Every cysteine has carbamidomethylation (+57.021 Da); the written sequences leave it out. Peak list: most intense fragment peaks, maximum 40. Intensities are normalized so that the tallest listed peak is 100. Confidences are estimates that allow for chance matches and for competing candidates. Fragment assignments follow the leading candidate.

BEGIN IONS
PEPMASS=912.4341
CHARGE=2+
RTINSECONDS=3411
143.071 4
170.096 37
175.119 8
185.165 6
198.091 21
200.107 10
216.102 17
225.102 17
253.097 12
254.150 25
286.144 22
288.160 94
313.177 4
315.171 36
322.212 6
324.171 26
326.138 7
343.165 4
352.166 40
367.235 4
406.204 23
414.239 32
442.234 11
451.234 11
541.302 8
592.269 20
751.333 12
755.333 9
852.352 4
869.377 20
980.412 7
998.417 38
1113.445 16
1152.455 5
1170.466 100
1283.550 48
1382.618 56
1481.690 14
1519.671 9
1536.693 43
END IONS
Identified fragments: y1 175.12; y4 406.20; y6 592.27; y7 755.33; y8-NH3 852.35; y8 869.38; y9-H2O 980.41; y9 998.42; y10 1113.45; y11-H2O 1152.46; y11 1170.47; y12 1283.55; y13 1382.62; y14 1481.69
Assignment: RWVVIGDENYGEGSSR
Est. probability: 0.90
Other candidates: none in contention
Formula: C78H118N24O27
Calculated mass: 1822.8598 Da
Error: -3.4 ppm
Intensity explained: 41%
Source protein: Aconitate hydratase, mitochondrial (ACO2, Q99798)
Position in protein: 656-671
Species: Homo sapiens
Measured neutral mass: 1822.854 Da

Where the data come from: The sample was taken from Homo sapiens. Experimental condition: clinical group: histologically normal; time: adult; material: heart; extract: basic reversed-phase peptide fractionation; method: basic reversed-phase fractionation, LTQ Orbitrap Velos; fraction: 08. Peptides were fragmented with HCD.